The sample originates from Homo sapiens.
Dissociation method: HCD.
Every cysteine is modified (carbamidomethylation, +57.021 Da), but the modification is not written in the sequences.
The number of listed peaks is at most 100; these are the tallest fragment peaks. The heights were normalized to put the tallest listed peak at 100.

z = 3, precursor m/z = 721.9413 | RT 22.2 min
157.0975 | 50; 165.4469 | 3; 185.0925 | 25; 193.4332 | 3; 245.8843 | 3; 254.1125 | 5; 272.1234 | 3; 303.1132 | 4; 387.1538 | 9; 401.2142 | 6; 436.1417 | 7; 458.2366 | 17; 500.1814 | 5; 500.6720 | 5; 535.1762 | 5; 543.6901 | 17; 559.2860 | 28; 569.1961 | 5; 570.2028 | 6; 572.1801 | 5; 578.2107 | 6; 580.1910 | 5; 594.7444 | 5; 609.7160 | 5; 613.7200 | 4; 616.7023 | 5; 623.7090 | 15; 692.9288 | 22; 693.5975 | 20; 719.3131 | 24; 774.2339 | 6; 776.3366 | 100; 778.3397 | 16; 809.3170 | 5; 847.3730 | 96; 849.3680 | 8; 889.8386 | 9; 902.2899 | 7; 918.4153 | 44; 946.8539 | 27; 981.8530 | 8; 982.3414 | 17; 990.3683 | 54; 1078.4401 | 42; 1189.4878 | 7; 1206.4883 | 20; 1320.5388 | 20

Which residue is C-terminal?
Glutamate, E.

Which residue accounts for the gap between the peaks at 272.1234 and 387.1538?
Taking the difference yields 115.0304, in agreement with aspartate (D), residue mass 115.0269.

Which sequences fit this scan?
SPSDCCHNQCAAGCTGPRE - 99%

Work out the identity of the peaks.
a2	157.0975
b2	185.0925
b3-H2O	254.1125
b3	272.1234
CAA internal	303.1132
b4	387.1538
y3	401.2142
y4	458.2366
b9-NH3²⁺	535.1762
b9²⁺	543.6901
y5	559.2860
y11-H2O²⁺	594.7444
b10²⁺	623.7090
y18³⁺	692.9288
y6	719.3131
y7	776.3366
y14²⁺	809.3170
y8	847.3730
y9	918.4153
y16²⁺	946.8539
y17-NH3²⁺	981.8530
y17²⁺	990.3683
y10	1078.4401
y11-NH3	1189.4878
y11	1206.4883
y12	1320.5388